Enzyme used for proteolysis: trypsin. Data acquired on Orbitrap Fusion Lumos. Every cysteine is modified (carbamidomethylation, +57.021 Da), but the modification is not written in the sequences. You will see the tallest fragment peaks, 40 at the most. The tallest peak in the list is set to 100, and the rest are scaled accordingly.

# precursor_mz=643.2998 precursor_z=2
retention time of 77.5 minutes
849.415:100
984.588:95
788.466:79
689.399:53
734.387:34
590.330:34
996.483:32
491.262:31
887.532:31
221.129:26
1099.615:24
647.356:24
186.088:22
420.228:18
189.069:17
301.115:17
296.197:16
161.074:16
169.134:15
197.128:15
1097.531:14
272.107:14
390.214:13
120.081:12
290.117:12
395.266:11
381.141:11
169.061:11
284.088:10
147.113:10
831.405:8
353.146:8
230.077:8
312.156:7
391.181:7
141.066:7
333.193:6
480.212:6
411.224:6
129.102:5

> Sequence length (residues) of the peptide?
12 residues.

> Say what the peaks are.
147.11 = y1 | 420.23 = y3 | 590.33 = y5 | 647.36 = y6 | 734.39 = y7 | 849.42 = y8 | 996.48 = y9 | 1097.53 = y10 | 189.07 = b2 | 290.12 = b3 | 129.10 = y1-H2O | 831.41 = y8-H2O | 272.11 = b3-H2O | 161.07 = a2 | 120.08 = imm(F)

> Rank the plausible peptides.
- GMTFN[Deamidated]SGGLCIK [near certain]

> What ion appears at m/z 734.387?
Identity of m/z 734.387: y7 - the last 7 residues (SGGLCIK), charge 1+.